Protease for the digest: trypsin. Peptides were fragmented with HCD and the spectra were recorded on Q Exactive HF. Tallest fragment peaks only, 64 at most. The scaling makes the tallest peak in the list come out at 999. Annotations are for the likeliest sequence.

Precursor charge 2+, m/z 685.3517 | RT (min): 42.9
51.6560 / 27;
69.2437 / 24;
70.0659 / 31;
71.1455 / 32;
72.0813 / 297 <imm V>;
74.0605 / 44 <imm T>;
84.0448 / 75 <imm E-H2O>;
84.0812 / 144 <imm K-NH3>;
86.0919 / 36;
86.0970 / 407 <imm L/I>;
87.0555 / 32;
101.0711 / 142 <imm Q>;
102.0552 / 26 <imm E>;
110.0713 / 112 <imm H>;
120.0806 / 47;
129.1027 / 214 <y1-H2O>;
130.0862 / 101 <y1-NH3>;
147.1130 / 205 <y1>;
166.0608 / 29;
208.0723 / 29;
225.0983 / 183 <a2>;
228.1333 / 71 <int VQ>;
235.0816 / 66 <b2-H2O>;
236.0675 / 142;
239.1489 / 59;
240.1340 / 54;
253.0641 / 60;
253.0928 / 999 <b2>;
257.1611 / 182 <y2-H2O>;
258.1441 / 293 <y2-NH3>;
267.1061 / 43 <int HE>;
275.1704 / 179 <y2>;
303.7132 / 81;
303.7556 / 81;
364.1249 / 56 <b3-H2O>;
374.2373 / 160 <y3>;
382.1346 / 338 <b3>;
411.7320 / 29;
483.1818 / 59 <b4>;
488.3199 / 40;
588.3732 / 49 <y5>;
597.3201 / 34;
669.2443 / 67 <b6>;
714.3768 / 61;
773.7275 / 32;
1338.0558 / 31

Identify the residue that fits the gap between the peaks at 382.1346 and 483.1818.
The step is 101.0472; threonine (T) has residue mass 101.0477 and matches it.

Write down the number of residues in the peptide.
12 residues in total.

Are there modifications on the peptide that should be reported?
No, none.

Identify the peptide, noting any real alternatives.
1) DHETGELTLVQK - very strong, 99%